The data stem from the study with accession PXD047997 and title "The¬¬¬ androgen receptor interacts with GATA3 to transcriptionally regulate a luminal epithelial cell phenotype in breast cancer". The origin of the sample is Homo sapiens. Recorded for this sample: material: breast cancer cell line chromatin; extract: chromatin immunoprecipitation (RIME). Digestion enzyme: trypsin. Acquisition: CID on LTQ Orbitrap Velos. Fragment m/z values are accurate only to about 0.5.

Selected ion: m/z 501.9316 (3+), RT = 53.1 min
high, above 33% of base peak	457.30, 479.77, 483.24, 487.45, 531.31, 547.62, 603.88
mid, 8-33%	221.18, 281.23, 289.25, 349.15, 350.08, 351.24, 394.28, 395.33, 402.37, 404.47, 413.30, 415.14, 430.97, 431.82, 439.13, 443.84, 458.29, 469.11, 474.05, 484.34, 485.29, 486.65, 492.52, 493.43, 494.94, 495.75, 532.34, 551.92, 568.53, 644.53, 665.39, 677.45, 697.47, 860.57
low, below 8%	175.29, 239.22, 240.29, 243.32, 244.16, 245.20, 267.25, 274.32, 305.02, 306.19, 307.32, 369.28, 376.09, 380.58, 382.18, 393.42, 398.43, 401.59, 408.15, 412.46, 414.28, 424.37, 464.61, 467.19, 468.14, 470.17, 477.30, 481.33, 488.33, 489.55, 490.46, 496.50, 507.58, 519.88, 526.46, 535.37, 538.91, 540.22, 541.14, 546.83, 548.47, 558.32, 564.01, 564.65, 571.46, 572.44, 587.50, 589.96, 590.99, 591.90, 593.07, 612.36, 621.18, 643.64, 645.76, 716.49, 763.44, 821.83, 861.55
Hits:
1) [Gln->pyro-Glu]-QKQSLEYLEQVR | 99%
PTMs: cyclisation to pyroglutamate on the N-terminus; Elemental formula: C66H106N18O22; Mass error: +0.0 ppm; Intensity explained: 24%; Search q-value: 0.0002; Protein: GTP-binding protein 4 (GTPBP4, Q9BZE4); Protein's organism: Homo sapiens
Marked peaks: b8++ = 487.45 | y4 = 531.31 | b3-NH3 = 351.24 | y6++ = 404.47 | b9++ = 551.92 | y7++ = 469.11 | b6 = 697.47 | b7 = 860.57 | y3 = 402.37 | b7++ = 430.97 | y4 iso1 = 532.34 | y5 = 644.53 | b5 = 568.53 | b11++ = 665.39 | b6++ = 349.15 | b7 iso1 = 861.55 | y2 = 274.32 | y1 = 175.29